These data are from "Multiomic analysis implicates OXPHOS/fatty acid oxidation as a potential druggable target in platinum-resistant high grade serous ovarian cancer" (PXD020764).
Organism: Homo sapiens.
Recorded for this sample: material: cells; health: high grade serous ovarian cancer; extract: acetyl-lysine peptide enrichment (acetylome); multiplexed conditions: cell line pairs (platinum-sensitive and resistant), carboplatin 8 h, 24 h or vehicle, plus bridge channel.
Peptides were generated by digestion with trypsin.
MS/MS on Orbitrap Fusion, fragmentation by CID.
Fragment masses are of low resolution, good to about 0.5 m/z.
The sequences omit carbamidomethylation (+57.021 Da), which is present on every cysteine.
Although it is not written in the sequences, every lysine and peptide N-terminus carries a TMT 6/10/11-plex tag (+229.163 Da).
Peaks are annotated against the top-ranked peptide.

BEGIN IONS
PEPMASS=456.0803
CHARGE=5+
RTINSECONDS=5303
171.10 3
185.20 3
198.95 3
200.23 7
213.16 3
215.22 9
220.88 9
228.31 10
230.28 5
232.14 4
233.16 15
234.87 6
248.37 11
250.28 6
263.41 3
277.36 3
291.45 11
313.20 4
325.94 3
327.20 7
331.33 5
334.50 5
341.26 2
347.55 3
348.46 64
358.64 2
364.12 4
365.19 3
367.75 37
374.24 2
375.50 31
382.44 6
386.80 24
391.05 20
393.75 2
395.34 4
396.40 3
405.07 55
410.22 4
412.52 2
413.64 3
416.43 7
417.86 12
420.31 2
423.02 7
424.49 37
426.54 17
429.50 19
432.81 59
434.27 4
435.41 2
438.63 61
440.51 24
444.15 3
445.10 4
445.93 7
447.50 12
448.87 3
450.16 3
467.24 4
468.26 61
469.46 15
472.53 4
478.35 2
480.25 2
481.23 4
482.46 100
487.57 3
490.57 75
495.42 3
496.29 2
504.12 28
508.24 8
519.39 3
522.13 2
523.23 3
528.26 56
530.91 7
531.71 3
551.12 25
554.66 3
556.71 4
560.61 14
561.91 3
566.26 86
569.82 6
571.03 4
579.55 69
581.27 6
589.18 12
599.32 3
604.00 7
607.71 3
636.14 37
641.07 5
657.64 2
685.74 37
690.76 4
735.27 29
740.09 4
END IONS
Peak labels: 482.46 y8++, 560.61 y9++ +R, 440.51 b2 +LP, 220.88 b2++, 579.55 b7++, 438.63 b8+++ +R
Best match: LPKGVGFRVGGETGSK
Chance of being right: 0.35
Close rivals: other - 0.65
Measured neutral mass: 2275.365 Da